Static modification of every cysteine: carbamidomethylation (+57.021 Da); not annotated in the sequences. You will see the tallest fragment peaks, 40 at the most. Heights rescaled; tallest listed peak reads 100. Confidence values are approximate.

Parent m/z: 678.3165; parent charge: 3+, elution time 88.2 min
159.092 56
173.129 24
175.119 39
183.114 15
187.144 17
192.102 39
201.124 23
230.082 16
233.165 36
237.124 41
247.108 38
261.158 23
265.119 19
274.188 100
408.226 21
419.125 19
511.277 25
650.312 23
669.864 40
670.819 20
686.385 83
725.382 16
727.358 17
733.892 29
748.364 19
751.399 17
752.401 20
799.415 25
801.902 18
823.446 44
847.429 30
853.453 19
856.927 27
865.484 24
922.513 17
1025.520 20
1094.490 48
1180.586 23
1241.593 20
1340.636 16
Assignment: YTEWLCEEVHPSLDVR
Reliability: probable, 90%
Chemical formula: C90H133N23O29S; Monoisotopic mass: 2031.9360 Da; Matched intensity: 49%; Bond coverage: 8 of 15; Observed mass: 2031.928 Da; Residues the ladder does not order: Y1-T2, E3-W4, C6-E8, P11-D14
Identified fragments: 175.119 -> y1, 274.188 -> y2, 686.385 -> y6, 823.446 -> y7, 922.513 -> y8, 1340.636 -> y11, 670.819 -> y11^2, 727.358 -> y12^2, 265.119 -> b2, 247.108 -> b2-H2O, 237.124 -> a2, 173.129 -> internal SL-CO, 183.114 -> internal SL-H2O, 201.124 -> internal SL, 419.125 -> internal CEE, 159.092 -> imm(W)

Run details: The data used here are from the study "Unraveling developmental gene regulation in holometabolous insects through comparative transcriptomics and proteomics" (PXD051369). Species: Bombyx mori. Sample conditions: material: whole animal; time: pupa, day 3 post-pupation; stage: pupa. Digestion of the proteins employed trypsin. MS instrument: Orbitrap Exploris 480 | fragmentation: HCD.